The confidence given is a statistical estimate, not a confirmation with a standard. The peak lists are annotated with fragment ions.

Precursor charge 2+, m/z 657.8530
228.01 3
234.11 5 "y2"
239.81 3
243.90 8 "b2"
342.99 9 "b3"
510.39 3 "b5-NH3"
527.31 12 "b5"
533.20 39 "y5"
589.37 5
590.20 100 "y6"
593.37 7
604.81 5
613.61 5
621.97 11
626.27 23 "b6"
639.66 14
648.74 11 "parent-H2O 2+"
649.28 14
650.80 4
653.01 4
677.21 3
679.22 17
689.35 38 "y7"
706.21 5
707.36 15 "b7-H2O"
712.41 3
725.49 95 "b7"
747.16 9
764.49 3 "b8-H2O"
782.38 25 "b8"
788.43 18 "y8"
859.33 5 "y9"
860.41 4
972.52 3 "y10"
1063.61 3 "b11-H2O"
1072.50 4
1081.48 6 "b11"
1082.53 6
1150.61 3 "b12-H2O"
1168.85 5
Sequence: DQVLAVVGPN(+0.98)SSK, probability 90%
Calculated mass: 1313.6827 Da; Precursor mass error: +6.7 ppm; Share of listed intensity explained: 76%; From protein: Extracellular ligand-binding receptor (dsmv_2815, S7UY30); Protein positions: 97-109; Observed mass: 1313.691 Da; Residues whose order the peaks leave open: D1-Q2, P9-S11, S12-K13

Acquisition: The sample under study is from Desulfococcus multivorans DSM 2059. Protein digestion was performed with trypsin. Mass spectrometer used: Bruker Daltonics amaZon series. Low-resolution MS/MS; allow 0.5 m/z on fragment masses.